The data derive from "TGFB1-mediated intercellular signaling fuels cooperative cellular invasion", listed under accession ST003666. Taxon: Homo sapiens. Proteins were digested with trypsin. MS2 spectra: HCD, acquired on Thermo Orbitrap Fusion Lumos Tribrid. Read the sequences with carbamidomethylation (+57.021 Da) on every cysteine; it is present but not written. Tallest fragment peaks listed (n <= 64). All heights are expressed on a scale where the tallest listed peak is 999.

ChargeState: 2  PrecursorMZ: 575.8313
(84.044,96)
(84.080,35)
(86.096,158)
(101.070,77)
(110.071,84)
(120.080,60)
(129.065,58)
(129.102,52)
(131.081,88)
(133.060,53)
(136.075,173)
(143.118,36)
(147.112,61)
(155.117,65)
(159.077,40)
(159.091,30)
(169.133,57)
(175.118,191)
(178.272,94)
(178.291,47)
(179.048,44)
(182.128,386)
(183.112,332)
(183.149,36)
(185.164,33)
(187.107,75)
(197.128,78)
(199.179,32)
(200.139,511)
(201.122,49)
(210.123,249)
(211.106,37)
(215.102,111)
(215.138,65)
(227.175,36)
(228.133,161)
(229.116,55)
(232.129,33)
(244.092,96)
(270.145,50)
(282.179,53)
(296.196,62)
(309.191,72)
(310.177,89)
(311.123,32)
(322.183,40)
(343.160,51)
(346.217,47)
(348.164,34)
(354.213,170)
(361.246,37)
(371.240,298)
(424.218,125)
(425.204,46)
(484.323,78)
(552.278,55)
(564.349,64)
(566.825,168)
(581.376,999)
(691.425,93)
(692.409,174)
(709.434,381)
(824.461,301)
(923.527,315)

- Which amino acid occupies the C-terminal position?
  Arginine, R.

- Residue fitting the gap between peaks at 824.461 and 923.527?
  For a gap of 99.066, the match is valine (V), with residue mass 99.068.

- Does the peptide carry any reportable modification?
  Nope.

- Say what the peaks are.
  y_1: 175.12
y_3: 371.24
y_4: 484.32
y_5: 581.38
y_6: 709.43
y_7: 824.46
y_8: 923.53
b_2: 228.13
y_3-NH3: 354.21
y_5-NH3: 564.35
y_6-NH3: 692.41
b_2-H2O: 210.12
b_2-NH3: 211.11
b_3-H2O: 309.19
b_3-NH3: 310.18
b_4-H2O: 424.22
b_4-NH3: 425.20
b_5-H2O: 552.28
a_1: 101.07
a_2: 200.14
prec-H2O(2+): 566.83
internal PV-CO: 169.13
internal VD-CO: 187.11
internal PV: 197.13
internal VD: 215.10
internal DQ: 244.09
internal VDQ: 343.16
Q-NH3 immonium: 84.04
L/I immonium: 86.10

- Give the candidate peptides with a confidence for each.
  QVVDQPLPVR (prob. 99%)

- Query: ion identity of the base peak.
  What appears at m/z 581.376 is y_5, namely the last 5 residues (PLPVR), charge 1+.

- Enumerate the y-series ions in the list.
  y1, y3, y4, y5, y6, y7 and y8.

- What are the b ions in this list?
  b2.

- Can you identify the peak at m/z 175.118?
  m/z 175.118 is labelled y_1, which refers to the last residue (R), charge 1+.